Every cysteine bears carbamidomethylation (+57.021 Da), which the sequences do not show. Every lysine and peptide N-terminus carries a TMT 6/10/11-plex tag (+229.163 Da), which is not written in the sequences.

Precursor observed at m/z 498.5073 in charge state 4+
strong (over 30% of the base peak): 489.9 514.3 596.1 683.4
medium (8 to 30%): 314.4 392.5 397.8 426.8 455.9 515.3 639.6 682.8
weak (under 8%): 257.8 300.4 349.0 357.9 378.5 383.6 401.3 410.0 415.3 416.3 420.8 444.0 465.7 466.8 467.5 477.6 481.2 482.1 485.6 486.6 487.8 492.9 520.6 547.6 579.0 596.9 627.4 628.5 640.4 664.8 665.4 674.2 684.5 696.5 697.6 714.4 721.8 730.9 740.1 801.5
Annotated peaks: y9 2+ 547.6 | y10 2+ 596.1 | y10 3+ 397.8 | y11 2+ 639.6 | y11 3+ 426.8 | y12 2+ 682.8 | y12 3+ 455.9 | b2 415.3 | b3 514.3 | b4 627.4 | b4 2+ 314.4 | b5 714.4 | b6 801.5 | b5-H2O 696.5 | b2 iso1 416.3 | b3 iso1 515.3 | b5-H2O iso1 697.6
Call: ANVLSSPCDQAGLHHR 99%
Modifications: only the fixed ones
Chemical formula: C80[13C]4H136N27[15N]O26S
Calculated monoisotopic mass: 1990.0006 Da
Mass error: -0.2 ppm
Intensity explained: 41%
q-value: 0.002
Species: Homo sapiens
Order taken from the database: A1-N2, C8-R16

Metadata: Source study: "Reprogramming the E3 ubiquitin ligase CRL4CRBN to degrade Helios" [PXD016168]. Sample from Homo sapiens. Experimental condition: run type: fraction series; strain: Jurkat; material: cells; health: T-cell acute lymphoblastic leukemia cell line; time: 4 hours; tmt channels: vehicle (DMSO) x3, ALV1 1 µM, ALV2 1 µM; fraction: 24. Enzyme used for proteolysis: trypsin. The fragmentation method was CID, and the measurements were made on Orbitrap Fusion Lumos. Fragments were measured at unit resolution, so match them within 0.5 m/z.